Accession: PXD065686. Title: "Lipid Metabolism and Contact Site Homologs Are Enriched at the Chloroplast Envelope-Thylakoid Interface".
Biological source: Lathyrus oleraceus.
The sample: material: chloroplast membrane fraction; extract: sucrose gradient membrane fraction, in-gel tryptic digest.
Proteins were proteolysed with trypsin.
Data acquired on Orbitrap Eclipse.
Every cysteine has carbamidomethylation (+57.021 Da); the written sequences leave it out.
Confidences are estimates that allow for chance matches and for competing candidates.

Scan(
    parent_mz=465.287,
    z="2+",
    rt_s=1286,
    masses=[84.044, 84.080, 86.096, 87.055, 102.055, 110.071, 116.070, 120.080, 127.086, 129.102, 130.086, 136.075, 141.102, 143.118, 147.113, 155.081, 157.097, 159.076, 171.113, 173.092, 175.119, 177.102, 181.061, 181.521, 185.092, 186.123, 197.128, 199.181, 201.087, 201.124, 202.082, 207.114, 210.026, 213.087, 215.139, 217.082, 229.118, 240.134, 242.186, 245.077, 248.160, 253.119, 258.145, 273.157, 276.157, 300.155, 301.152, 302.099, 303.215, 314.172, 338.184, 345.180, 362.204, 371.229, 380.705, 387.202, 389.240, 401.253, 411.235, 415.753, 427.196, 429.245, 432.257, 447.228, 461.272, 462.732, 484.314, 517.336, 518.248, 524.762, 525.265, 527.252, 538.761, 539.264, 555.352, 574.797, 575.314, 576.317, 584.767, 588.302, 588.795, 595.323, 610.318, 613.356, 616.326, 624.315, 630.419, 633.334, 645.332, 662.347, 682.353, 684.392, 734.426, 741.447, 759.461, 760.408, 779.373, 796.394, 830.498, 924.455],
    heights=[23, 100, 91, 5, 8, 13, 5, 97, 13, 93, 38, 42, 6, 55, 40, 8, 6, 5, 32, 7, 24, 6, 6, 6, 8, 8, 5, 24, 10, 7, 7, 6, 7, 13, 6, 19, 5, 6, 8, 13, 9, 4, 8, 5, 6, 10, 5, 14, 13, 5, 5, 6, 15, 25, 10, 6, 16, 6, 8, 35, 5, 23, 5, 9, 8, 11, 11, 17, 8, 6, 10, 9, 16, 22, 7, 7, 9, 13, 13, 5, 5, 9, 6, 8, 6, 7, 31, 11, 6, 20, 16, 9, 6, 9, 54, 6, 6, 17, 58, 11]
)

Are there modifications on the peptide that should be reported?
No modification to report.

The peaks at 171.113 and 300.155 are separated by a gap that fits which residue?
A difference of 129.042 is observed; it matches glutamate (E), residue mass 129.043.

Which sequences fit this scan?
- VAELKLEK (confidence 99%)

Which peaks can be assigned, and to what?
y_1 +K	147.113
y_2 +E	276.157
y_3 +L	389.240
y_4 +K	517.336
y_5 +L	630.419
y_6 +E	759.461
y_7 +A	830.498
y_7^2	415.753
b_2 +VA	171.113
b_3 +E	300.155
y_1-H2O	129.102
y_1-NH3	130.086
y_2-H2O	258.145
y_3-H2O	371.229
y_6-H2O	741.447
a_2	143.118
internal-AEL	314.172
internal-ELKL	484.314
imm(E-H2O)	84.044
imm(K-NH3)	84.080
imm(L/I)	86.096
imm(E)	102.055
Likely co-fragmented peptide: KSGVGFGPSNVNTK/3 at m/z 464.58, with y_2 248.160, b_3 273.157, y_3 362.204, b_5 429.245, y_4 461.272, y_5 575.314, b_6 576.317, b_7 633.334, y_6 662.347